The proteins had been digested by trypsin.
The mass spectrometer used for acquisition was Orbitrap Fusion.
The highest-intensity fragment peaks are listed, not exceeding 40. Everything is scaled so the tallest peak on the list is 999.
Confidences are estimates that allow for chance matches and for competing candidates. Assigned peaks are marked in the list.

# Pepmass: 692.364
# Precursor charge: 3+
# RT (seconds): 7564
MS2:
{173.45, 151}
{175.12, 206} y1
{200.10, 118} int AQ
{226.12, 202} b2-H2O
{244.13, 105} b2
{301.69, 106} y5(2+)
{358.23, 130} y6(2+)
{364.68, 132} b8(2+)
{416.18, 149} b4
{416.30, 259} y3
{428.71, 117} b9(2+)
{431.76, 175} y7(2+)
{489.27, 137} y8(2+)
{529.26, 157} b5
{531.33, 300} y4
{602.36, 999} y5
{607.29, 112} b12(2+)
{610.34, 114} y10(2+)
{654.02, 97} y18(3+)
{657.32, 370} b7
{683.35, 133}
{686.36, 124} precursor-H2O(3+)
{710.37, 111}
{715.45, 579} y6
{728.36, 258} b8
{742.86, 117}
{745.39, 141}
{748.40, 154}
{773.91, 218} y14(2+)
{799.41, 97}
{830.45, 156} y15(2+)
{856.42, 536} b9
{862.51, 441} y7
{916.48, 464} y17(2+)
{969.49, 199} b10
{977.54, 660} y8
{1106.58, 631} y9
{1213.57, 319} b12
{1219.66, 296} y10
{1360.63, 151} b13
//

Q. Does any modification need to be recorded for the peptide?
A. No modification to report.

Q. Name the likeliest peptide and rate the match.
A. {"DKGDLGAAQLEDFIADIKR": "very strong"}